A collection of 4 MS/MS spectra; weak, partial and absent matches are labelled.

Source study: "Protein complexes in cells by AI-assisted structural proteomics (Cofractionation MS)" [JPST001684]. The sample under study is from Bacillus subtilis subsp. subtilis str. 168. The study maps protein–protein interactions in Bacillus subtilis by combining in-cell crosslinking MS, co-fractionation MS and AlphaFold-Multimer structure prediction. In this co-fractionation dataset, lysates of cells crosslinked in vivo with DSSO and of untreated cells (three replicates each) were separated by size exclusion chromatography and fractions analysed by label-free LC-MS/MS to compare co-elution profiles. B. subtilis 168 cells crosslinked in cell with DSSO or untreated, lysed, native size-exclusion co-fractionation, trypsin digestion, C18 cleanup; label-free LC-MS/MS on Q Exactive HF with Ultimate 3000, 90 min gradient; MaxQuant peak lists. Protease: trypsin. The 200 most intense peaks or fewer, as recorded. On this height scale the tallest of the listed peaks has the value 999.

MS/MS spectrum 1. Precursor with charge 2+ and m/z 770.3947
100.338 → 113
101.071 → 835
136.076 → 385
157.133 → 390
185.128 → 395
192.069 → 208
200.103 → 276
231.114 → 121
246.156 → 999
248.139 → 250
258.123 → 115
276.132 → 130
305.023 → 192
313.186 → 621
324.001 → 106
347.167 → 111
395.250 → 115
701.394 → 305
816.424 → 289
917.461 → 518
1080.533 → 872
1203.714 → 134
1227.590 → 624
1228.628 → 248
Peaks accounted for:
| m/z | ion |
|---|---|
| 246.156 | y2 |
| 701.394 | y6 |
| 816.424 | y7 |
| 917.461 | y8 |
| 1080.533 | y9 |
| 1227.590 | y10 |
| 185.128 | b2 |
| 313.186 | b3 |
| 157.133 | a2 |
| 200.103 | internal AQ |
| 248.139 | internal QF-CO |
| 276.132 | internal QF |
| 101.071 | imm(Q) |
| 136.076 | imm(Y) |
Best candidate: IAQFYTDLNIDGR[Methyl]
Probability: 0.85
Other contenders: none of these (0.15)
Mods: methylation on R13 | Mass error: +1.3 ppm | Bonds covered: 7 of 12 | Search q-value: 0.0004

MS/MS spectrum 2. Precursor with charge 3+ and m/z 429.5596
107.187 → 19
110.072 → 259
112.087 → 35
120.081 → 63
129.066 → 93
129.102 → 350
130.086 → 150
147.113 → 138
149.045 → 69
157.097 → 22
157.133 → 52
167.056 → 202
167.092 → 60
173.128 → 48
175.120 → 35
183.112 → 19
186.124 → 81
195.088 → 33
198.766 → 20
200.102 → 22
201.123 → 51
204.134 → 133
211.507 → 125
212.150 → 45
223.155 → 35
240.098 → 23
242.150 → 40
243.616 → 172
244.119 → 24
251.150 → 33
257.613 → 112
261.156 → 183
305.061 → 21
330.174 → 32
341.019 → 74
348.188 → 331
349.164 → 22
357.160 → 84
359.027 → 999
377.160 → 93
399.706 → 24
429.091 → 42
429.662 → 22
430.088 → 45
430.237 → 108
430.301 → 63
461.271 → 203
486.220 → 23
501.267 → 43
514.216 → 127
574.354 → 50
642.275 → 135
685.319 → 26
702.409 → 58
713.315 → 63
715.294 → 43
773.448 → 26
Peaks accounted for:
| m/z | ion |
|---|---|
| 147.113 | y1 |
| 204.134 | y2 |
| 261.156 | y3 |
| 348.188 | y4 |
| 461.271 | y5 |
| 574.354 | y6 |
| 702.409 | y8 |
| 773.448 | y9 |
| 377.160 | b3 |
| 514.216 | b4 |
| 257.613 | b4^2 |
| 642.275 | b6 |
| 713.315 | b7 |
| 357.160 | b7^2 |
| 129.102 | y1-H2O |
| 130.086 | y1-NH3 |
| 186.124 | y2-H2O |
| 330.174 | y4-H2O |
| 349.164 | a3 |
| 486.220 | a4 |
| 685.319 | a7 |
| 129.066 | internal AG |
| 167.092 | internal GH-CO |
| 173.128 | internal IS-CO |
| 183.112 | internal IS-H2O |
| 195.088 | internal GH |
| 200.102 | internal AGA |
| 201.123 | internal IS |
| 242.150 | internal GAI |
| 110.072 | imm(H) |
| 112.087 | imm(R-NH3) |
Best candidate: RM[Dioxidation]GHAGAIISGGK
Probability: 0.85
Other contenders: none of these (0.15)
Mods: dioxidation on M2 | Mass error: +0.7 ppm | Bonds covered: 10 of 12 | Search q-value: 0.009

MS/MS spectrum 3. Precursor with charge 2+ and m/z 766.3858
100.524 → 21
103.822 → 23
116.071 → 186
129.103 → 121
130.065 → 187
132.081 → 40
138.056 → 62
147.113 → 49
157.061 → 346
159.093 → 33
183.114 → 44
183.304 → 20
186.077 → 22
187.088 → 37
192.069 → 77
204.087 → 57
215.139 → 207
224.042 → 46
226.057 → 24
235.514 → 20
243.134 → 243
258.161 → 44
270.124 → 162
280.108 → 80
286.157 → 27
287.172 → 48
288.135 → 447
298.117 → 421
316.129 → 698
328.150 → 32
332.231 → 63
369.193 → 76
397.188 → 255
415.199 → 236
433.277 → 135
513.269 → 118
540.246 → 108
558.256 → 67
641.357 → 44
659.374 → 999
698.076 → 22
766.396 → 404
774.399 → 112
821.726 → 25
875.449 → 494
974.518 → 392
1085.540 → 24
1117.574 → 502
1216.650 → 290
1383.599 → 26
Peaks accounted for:
| m/z | ion |
|---|---|
| 147.113 | y1 |
| 332.231 | y3 |
| 433.277 | y4 |
| 659.374 | y6 |
| 774.399 | y7 |
| 875.449 | y8 |
| 974.518 | y9 |
| 1117.574 | y10 |
| 1216.650 | y11 |
| 316.129 | b2 |
| 415.199 | b3 |
| 558.256 | b4 |
| 129.103 | y1-H2O |
| 641.357 | y6-H2O |
| 298.117 | b2-H2O |
| 397.188 | b3-H2O |
| 540.246 | b4-H2O |
| 288.135 | a2 |
| 215.139 | internal VE[Methyl]-CO |
| 243.134 | internal VE[Methyl] |
| 258.161 | internal WV-CO |
| 286.157 | internal WV |
| 287.172 | internal TGK |
| 328.150 | internal PET |
| 513.269 | internal PETGK |
| 159.093 | imm(W) |
Best candidate: EWVE[Methyl]VTDPETGKK
Probability: 0.90
Mods: methylation on E4 | Mass error: +0.3 ppm | Bonds covered: 9 of 12 | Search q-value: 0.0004

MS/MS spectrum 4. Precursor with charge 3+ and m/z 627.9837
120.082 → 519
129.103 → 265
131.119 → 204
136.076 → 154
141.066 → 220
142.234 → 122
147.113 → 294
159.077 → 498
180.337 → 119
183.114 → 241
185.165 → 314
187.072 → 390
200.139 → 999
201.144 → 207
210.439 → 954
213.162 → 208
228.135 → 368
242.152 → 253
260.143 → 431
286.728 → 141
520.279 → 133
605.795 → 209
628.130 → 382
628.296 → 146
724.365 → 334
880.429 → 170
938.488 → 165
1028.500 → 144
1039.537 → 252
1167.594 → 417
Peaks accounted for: no assignments
Best candidate: no peptide assigned